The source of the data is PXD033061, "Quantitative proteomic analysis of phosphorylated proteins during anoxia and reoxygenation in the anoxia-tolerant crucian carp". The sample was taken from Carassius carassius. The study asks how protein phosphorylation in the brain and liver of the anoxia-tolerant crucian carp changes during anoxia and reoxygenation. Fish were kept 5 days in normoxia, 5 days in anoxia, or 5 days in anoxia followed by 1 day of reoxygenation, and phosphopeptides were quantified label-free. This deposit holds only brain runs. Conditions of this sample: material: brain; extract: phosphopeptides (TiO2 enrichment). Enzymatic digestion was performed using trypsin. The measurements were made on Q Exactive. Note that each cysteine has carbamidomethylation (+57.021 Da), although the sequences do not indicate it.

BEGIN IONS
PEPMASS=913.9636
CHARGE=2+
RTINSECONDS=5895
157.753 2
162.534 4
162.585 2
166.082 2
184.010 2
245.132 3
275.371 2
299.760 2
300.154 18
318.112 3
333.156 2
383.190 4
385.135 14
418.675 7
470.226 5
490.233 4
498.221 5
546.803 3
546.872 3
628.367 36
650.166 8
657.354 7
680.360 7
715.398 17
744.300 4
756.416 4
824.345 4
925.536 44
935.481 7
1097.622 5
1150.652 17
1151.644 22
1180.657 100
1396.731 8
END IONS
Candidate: ADIMSEPSAPISPGLDVK - 0.90
Elemental formula: C79H131N19O28S; Theoretical neutral mass: 1825.9132 Da; Precursor mass error: -0.3 ppm; Matched intensity: 61%; Source protein: Uncharacterized protein LOC113116427 (LOC113116427, A0A6P6R3P4); Precursor neutral mass: 1825.913 Da
Assigned peaks:
245.132	int. IM
300.154	b3
383.190	int. PGLD
628.367	y6
715.398	y7
925.536	y9
1180.657	y12
1396.731	y14